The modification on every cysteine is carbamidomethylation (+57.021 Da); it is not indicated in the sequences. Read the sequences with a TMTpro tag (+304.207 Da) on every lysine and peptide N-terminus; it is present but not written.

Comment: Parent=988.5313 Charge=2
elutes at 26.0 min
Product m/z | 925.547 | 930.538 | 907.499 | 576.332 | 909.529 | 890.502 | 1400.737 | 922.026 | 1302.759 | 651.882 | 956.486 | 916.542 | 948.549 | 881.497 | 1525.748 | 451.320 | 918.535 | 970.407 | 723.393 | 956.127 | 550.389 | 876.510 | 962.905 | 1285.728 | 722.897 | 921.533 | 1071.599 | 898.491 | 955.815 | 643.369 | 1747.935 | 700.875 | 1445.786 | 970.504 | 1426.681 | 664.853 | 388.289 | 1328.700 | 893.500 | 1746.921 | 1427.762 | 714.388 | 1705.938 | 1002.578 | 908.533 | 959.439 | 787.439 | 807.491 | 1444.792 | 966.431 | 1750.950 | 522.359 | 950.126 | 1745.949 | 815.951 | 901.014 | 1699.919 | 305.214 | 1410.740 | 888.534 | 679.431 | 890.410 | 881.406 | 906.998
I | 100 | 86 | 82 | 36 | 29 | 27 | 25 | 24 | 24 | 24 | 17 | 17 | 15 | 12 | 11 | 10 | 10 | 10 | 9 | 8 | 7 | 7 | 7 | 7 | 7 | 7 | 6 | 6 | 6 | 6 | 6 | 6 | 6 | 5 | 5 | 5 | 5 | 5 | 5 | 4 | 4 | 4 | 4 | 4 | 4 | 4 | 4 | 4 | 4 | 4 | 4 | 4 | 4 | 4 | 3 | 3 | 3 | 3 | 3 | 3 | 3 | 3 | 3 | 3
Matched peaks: cleaved tag (305.214), y1 (451.320), y2 (550.389), b3 (576.332), y8-H3PO4++ (651.882), b9-H3PO4++ (664.853), y3 (679.431), y8++ (700.875), b10-H3PO4++ (714.388), y4 (807.491), y5-H3PO4 (876.510), b5 (888.534), y5-H2O (956.486), b6 (1002.578), b7-H3PO4 (1071.599), y8-H3PO4 (1302.759), b9-H3PO4 (1328.700), y8 (1400.737), b9 (1426.681), b10-H3PO4 (1427.762), b10 (1525.748)
Proposed peptides:
1. GVDRRNS[Phospho]QEVK - 99%
Modified residues: phosphorylation on S7
Molecular formula: C67[13C]14H141N22[15N]4O28P
Error: -0.9 ppm
Explained intensity: 27%
Protein: Apolipoprotein B receptor (Apobr, Q8VBT6)
Neutral mass: 1975.048 Da
Order taken from the database: G1-D3

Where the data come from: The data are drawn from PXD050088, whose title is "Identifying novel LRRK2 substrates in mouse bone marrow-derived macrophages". Species of origin: Mus musculus. Sample details: material: bone marrow-derived macrophages. Protease used: trypsin. Mass spectrometer Orbitrap Eclipse, fragmentation CID.